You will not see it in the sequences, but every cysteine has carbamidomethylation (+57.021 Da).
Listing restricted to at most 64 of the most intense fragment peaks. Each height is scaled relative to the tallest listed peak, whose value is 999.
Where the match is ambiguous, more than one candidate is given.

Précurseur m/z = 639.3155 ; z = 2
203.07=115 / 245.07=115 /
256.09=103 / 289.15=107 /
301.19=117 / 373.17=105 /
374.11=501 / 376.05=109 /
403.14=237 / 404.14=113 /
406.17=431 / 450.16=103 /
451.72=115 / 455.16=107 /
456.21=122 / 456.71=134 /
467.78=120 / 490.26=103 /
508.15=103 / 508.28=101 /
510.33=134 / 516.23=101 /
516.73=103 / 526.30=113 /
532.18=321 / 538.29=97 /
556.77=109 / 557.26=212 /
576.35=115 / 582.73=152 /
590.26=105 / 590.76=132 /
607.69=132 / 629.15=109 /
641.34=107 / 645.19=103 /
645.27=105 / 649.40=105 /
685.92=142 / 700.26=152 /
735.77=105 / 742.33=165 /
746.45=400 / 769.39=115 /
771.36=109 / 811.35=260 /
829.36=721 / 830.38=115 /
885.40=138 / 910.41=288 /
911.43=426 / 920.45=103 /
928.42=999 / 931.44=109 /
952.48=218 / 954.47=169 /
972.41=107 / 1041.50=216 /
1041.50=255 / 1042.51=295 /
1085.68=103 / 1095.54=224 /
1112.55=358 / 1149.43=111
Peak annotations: 649.40: y6 | 746.45: y7 | 403.14: b4 | 532.18: b5 | 742.33: b7 | 829.36: b8 | 928.42: b9 | 1041.50: b10 | 1112.55: b11 | 256.09: b3-H2O | 811.35: b8-H2O | 910.41: b9-H2O | 510.33: int. PLSVL | 1042.51: b10 iso1
Peptide matches:
  ASDEEPLSVLAF 99%
Elemental formula: C57H88N12O21
Precursor error: -1.8 ppm
Observed mass: 1276.616 Da

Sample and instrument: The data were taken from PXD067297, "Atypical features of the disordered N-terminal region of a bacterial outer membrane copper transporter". This one is from Caulobacter vibrioides NA1000. Conditions of this sample: strain: NA1000; medium: PYE. The sample was digested using trypsin. Run on timsTOF Pro.